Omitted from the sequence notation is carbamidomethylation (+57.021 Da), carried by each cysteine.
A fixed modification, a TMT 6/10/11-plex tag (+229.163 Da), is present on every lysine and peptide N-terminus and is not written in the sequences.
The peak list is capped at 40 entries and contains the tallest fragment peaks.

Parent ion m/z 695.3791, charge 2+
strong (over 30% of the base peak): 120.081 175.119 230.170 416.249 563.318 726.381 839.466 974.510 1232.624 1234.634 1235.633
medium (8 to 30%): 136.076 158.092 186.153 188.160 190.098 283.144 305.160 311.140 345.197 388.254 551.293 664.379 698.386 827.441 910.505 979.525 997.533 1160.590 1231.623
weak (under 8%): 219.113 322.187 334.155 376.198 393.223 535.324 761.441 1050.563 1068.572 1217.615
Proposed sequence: WFYIASAFR (firm)
PTMs: only the fixed ones | Explained intensity: 74% | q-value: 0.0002 | Precursor neutral mass: 1388.744 Da | Order taken from the database: none
Fragment annotation: 175.119 y1 | 322.187 y2 | 393.223 y3 | 551.293 y5 | 664.379 y6 | 827.441 y7 | 974.510 y8 | 416.249 b1 | 563.318 b2 | 726.381 b3 | 839.466 b4 | 910.505 b5 | 997.533 b6 | 1068.572 b7 | 158.092 y1-NH3 | 305.160 y2-NH3 | 376.198 y3-NH3 | 979.525 b6-H2O | 1050.563 b7-H2O | 388.254 a1 | 535.324 a2 | 698.386 a3 | 219.113 AF internal | 283.144 FY-CO internal | 311.140 FY internal | 120.081 immonium F | 136.076 immonium Y | 230.170 intact tag

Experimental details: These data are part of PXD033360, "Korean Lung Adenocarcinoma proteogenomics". Source species: Homo sapiens. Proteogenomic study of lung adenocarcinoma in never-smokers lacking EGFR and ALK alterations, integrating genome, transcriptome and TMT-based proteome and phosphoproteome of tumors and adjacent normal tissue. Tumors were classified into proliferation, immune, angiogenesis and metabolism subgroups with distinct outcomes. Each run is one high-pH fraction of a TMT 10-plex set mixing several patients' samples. Sample conditions: material: lung tissue; clinical group: never-smoker lung adenocarcinoma without EGFR or ALK alteration; extract: tryptic peptides, high-pH reversed-phase fraction, global proteome; fraction: 13. The protease here was trypsin. Acquisition: HCD on Q Exactive.